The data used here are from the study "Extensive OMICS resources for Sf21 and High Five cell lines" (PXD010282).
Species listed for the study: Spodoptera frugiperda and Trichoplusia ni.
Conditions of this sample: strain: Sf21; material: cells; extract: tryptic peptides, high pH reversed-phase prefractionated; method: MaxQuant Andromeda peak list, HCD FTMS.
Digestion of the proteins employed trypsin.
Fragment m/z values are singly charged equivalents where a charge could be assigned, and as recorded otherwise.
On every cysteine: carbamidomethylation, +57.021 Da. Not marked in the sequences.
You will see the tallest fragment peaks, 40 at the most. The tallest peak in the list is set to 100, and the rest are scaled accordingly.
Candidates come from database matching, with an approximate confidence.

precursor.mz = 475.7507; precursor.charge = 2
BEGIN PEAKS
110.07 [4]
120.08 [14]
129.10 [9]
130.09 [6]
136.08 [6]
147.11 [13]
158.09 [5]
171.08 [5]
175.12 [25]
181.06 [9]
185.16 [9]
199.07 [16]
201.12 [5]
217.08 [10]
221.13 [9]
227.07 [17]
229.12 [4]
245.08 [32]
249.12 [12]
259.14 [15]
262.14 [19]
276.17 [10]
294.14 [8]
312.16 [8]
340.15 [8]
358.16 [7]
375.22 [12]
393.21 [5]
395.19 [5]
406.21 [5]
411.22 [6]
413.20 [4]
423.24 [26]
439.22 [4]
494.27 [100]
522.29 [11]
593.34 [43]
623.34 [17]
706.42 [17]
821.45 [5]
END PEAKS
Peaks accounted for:
y1: 175.12
y2: 276.17
y3: 423.24
y4: 494.27
y5: 593.34
y6: 706.42
y7: 821.45
y7^2: 411.22
b2: 245.08
b3: 358.16
y1-NH3: 158.09
y2-NH3: 259.14
y3-NH3: 406.21
b2-H2O: 227.07
b3-H2O: 340.15
b4-H2O: 439.22
a2: 217.08
internal DL-CO: 201.12
internal FT-CO: 221.13
internal DL: 229.12
internal FT: 249.12
imm(F): 120.08
What it could be:
1. EDLVAFTR (confidence 0.99)
Calculated monoisotopic mass: 949.4869 Da; Backbone bonds with an ion: 7 of 7; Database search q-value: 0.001